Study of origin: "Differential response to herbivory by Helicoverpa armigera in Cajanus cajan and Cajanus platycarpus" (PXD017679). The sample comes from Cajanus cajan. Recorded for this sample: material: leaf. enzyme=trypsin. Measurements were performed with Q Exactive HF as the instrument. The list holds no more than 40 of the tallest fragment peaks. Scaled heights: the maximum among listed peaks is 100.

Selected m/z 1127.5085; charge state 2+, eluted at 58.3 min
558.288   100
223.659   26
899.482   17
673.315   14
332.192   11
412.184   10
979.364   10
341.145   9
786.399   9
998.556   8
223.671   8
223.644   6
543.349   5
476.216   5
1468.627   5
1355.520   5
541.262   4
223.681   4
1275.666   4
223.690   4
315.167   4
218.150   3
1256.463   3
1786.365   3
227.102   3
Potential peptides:
1) SMKENC[Carbamidomethyl]NDNYVIIDPENAK - 0.99
Modifications: carbamidomethylation on C6; Precursor error: -0.8 ppm; Matched intensity: 80%; Bond coverage: 9 of 18; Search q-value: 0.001; Protein's organism: Cajanus cajan; Measured neutral mass: 2253.002 Da; Cleavage: one end was not made by the enzyme; Stretches of unproven order: S1-E4, N5-D8, N9-Y10, P15-E16, A18-K19
Marked peaks:
218.150 y_2
227.102 int PE
315.167 y_3-NH3
332.192 y_3
341.145 int PEN
412.184 int PENA
476.216 b_4
541.262 y_5-NH3
558.288 y_5
673.315 y_6
786.399 y_7
899.482 y_8
979.364 b_8
998.556 y_9
1256.463 b_10
1275.666 y_11
1355.520 b_11
1468.627 b_12